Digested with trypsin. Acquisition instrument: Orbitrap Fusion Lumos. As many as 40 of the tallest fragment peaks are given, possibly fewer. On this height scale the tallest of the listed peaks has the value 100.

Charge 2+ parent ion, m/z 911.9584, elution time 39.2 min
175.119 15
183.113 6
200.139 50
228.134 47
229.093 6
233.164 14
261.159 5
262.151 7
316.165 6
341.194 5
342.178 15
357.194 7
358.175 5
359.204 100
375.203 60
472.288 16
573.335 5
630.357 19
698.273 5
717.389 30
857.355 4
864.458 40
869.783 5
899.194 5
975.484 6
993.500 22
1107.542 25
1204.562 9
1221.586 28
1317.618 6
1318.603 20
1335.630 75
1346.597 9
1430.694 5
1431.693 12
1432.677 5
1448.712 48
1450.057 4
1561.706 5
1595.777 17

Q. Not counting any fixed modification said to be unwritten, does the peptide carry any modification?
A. No, none.

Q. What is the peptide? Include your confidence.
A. NLFLNNNEFSGTIPSR (0.99)

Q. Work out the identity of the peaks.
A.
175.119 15 y1
183.113 6 ?
200.139 50 a2
228.134 47 b2
229.093 6 int NN
233.164 14 int LF-CO
261.159 5 int LF
262.151 7 y2
316.165 6 ?
341.194 5 y3-H2O
342.178 15 y3-NH3
357.194 7 b3-H2O
358.175 5 b3-NH3
359.204 100 y3
375.203 60 b3
472.288 16 y4
573.335 5 y5
630.357 19 y6
698.273 5 ?
717.389 30 y7
857.355 4 ?
864.458 40 y8
869.783 5 ?
899.194 5 ?
975.484 6 y9-H2O
993.500 22 y9
1107.542 25 y10
1204.562 9 y11-NH3
1221.586 28 y11
1317.618 6 y12-H2O
1318.603 20 y12-NH3
1335.630 75 y12
1346.597 9 ?
1430.694 5 y13-H2O
1431.693 12 y13-NH3
1432.677 5 ?
1448.712 48 y13
1450.057 4 ?
1561.706 5 ?
1595.777 17 y14

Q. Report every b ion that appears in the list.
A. b2 and b3.

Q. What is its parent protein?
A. Two component regulator three Y domain protein (Fjoh_0602, A5FMD2), residues 464 to 479.

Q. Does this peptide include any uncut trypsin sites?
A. Missed cleavages: none.